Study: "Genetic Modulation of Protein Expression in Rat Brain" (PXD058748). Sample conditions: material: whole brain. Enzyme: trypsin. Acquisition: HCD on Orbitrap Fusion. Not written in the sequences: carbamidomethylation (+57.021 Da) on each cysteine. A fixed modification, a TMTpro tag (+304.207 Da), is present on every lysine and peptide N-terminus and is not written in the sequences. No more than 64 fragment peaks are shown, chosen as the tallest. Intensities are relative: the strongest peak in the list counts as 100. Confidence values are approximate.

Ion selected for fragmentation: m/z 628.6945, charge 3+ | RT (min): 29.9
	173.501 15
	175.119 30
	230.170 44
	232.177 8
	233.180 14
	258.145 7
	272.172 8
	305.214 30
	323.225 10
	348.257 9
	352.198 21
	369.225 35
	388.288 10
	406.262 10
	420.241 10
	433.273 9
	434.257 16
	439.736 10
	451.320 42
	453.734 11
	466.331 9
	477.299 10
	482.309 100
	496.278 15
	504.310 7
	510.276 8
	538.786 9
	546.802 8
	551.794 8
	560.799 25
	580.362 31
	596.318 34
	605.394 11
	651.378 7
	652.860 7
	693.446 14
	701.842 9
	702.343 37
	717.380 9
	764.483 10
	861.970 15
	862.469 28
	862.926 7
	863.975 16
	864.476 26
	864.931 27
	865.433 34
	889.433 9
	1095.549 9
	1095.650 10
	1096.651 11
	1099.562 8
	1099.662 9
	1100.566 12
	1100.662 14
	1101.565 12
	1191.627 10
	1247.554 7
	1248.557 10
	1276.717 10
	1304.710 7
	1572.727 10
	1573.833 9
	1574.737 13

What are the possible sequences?
DRDSQITAIEK (very strong)

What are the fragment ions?
y1 451.320 | y2 580.362 | y3 693.446 | y4 764.483 | y5++ 433.273 | b1 420.241 | b5++ 453.734 | b6++ 510.276 | b7++ 560.799 | b8 1191.627 | b8++ 596.318 | b9 1304.710 | b9++ 652.860 | b10++ 717.380 | b5-NH3 889.433 | b7-H2O++ 551.794 | a9 1276.717 | whole tag 305.214

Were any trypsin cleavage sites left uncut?
Uncut after R2; total 1.

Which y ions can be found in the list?
y1, y2, y3, y4 and y5.

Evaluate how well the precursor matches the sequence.
Theoretical m/z 628.6943; mass error +0.4 ppm.

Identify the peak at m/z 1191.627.
Ion b8 is the peak at m/z 1191.627: the first 8 residues (DRDSQITA), charge 1+.